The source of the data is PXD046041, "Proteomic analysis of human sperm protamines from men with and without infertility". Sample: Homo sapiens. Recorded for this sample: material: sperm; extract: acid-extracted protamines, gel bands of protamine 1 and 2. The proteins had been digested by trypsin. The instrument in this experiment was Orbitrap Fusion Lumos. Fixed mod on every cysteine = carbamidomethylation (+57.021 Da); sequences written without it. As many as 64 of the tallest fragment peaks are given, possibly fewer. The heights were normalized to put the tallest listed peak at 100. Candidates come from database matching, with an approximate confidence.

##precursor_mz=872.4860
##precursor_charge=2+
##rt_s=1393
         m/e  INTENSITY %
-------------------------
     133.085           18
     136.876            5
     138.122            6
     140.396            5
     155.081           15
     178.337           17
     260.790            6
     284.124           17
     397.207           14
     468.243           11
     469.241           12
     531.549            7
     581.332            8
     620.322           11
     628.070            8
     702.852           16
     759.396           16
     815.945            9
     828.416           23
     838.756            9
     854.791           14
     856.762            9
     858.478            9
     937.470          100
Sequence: VGVDPLIIPTDYWKK
ID confidence: 0.60
Precursor neutral mass: 1742.957 Da
What each peak is: 468.24 b5 | 469.24 y7²⁺ | 581.33 b6 | 937.47 y7